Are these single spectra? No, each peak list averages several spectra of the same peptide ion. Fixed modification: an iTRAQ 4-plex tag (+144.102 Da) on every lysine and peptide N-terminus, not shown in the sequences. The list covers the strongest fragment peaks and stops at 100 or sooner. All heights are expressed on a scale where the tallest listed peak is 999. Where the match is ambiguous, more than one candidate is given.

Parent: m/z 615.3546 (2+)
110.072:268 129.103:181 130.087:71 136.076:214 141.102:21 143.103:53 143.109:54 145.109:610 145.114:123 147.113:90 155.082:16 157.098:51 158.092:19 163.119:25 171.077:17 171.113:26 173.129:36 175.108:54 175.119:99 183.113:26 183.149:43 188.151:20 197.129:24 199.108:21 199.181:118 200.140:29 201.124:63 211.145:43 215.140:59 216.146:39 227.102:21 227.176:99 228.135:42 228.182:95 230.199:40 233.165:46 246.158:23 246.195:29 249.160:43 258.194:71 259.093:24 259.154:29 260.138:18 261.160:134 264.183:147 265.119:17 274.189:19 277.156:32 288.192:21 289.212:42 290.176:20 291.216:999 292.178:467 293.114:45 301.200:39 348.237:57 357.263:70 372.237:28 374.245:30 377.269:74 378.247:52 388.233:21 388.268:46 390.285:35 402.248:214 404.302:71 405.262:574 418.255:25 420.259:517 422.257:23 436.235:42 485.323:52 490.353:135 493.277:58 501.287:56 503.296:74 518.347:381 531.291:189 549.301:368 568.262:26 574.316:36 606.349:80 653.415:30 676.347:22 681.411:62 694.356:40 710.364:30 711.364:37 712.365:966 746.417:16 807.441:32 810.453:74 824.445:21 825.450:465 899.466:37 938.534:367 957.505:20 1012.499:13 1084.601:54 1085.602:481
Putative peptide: FLIYEEK (0.99)
PTMs: only the fixed ones
Theoretical neutral mass: 1228.6947 Da
Order not shown by the fragments: none
Fragment ions: 291.216 is y1+, 712.365 is y4+, 145.109 is whole tag, 405.262 is b2+, 420.259 is y2+, 292.178 is b1+, 825.450 is y5+, 518.347 is b3+, 549.301 is y3+, 938.534 is y6+, 136.076 is immonium Y, 402.248 is y2-H2O+, 531.291 is y3-H2O+, 264.183 is a1+, 490.353 is a3+, 199.181 is int LI-CO, 227.176 is int LI, 606.349 is parent-H2O++, 377.269 is a2+, 810.453 is b5+, 681.411 is b4+, 293.114 is int YE, 249.160 is int IY-CO, 694.356 is y4-H2O+, 277.156 is int IY, 807.441 is y5-H2O+, 653.415 is a4+, 259.093 is int EE, 274.189 is y1-NH3+, 265.119 is int YE-CO

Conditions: This one is from Plasmodium falciparum. MS2 fragmentation method: HCD.